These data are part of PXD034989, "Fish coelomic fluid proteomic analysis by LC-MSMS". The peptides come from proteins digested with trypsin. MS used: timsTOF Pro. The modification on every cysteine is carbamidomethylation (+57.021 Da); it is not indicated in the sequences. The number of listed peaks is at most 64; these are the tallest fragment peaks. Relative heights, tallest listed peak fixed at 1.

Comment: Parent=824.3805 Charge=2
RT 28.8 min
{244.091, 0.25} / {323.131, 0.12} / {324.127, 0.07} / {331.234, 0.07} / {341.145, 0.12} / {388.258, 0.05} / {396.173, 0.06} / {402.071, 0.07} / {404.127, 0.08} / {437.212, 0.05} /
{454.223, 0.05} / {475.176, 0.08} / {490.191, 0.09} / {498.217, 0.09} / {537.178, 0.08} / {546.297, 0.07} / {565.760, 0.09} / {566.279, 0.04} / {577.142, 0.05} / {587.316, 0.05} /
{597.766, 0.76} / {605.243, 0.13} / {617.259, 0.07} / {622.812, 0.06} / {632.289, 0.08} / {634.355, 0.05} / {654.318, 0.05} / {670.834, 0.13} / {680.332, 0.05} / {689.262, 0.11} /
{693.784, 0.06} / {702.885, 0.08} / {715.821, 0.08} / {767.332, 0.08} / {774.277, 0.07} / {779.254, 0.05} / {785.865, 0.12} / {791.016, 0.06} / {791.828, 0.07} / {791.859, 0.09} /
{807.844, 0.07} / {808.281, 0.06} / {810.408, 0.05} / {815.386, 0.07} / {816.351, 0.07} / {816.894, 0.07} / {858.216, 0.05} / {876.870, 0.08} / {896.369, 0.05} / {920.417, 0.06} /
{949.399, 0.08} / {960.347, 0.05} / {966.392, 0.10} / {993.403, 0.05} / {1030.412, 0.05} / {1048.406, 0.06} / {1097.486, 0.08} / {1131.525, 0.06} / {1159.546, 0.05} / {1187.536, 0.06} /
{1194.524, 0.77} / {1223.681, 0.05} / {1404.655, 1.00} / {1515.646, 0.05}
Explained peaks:
331.234: y3
388.258: y4
1097.486: y10
1194.524: y11
597.766: y11²⁺
654.318: y12²⁺
1404.655: y13
244.091: b2
341.145: b3
454.223: b4
966.392: y9-NH3
323.131: b3-H2O
815.386: precursor-H2O²⁺
Proposed peptides: {"ENPLPNNM(ox)CSSGLAK": "90%"}
Modifications: oxidation on M8; Molecular formula: C66H110N20O25S2; Explained intensity: 50%; Cleavages seen: 6 of 14; Measured neutral mass: 1646.746 Da; Order not fixed by the main ion series: E1-N2, N6-S11, L13-K15